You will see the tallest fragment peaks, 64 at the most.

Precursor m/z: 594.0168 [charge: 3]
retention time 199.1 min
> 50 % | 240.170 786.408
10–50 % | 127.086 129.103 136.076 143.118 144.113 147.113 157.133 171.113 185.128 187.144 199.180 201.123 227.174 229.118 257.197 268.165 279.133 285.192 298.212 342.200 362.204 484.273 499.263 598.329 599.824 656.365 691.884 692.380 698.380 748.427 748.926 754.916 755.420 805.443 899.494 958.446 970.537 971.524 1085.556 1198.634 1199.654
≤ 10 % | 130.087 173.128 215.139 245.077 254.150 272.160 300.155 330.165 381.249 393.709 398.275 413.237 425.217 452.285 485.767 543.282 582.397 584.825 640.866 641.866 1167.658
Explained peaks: y1-H2O = 129.103, y1-NH3 = 130.087, a1 = 144.113, y1 = 147.113, internal ALS-H2O = 254.150, a2 = 257.197, b2-NH3 = 268.165, internal ALS = 272.160, b2 = 285.192, internal ILA = 298.212, internal LDA = 300.155, internal LLD = 342.200, y3 = 362.204, b3-NH3 = 381.249, y7²⁺ = 393.709, b3 = 398.275, internal ALLD = 413.237, internal STVH = 425.217, b4-NH3 = 452.285, y9²⁺ = 485.767, y4 = 499.263, y10²⁺ = 543.282, b5 = 582.397, y5 = 598.329, y11²⁺ = 599.824, y12²⁺ = 656.365, y13²⁺ = 691.884, y13²⁺ iso1 = 692.380, y14²⁺ = 748.427, y14²⁺ iso1 = 748.926, y7 = 786.408, y8 = 899.494, y9 = 970.537, y10 = 1085.556, y11 = 1198.634
Potential peptides: {"[+43.0058]-KILALLDALSTVHSQK": 0.99}
Mods: carbamylation on the N-terminus | Formula: C79H138N22O24 | Mass error: +1.8 ppm | Matched intensity: 51% | Protein match: Ribosome biogenesis protein BMS1 homolog (BMS1, Q14692) | Taxon: Homo sapiens | Measured neutral mass: 1779.029 Da

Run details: Biological source: Homo sapiens. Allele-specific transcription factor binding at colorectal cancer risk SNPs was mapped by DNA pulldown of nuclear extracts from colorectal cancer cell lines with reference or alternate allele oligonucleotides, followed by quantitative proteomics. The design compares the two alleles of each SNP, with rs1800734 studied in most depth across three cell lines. Experimental condition: strain: LoVo. The proteins had been digested by trypsin. Peptides were fragmented with HCD.